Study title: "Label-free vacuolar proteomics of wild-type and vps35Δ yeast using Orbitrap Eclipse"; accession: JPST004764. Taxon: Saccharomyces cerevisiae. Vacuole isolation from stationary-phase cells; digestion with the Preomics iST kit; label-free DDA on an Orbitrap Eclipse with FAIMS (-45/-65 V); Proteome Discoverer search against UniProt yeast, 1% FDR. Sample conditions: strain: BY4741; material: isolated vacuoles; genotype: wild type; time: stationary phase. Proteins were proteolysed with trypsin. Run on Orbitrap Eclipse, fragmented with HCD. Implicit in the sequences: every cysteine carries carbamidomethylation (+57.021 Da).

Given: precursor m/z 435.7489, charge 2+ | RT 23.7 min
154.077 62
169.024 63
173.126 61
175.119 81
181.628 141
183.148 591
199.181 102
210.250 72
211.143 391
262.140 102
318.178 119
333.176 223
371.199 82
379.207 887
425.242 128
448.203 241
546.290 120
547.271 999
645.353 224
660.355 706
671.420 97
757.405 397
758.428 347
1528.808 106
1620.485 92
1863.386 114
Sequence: LPIVDADK (almost certain)
Mods: none
Calculated mass: 869.4858 Da
Bonds covered: 6 of 7
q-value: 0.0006
Protein match: Dephospho-CoA kinase CAB5 (CAB5, Q03941)
Protein positions: 27-34
Protein's organism: Saccharomyces cerevisiae
Neutral mass: 869.483 Da
Stretches of unproven order: D7-K8
What each peak is:
154.077 62 n/a
169.024 63 n/a
173.126 61 n/a
175.119 81 n/a
181.628 141 n/a
183.148 591 a2
199.181 102 n/a
210.250 72 n/a
211.143 391 b2
262.140 102 y2
318.178 119 n/a
333.176 223 y3
371.199 82 n/a
379.207 887 y7^2+
425.242 128 n/a
448.203 241 y4
546.290 120 n/a
547.271 999 y5
645.353 224 n/a
660.355 706 y6
671.420 97 n/a
757.405 397 y7
758.428 347 n/a
1528.808 106 n/a
1620.485 92 n/a
1863.386 114 n/a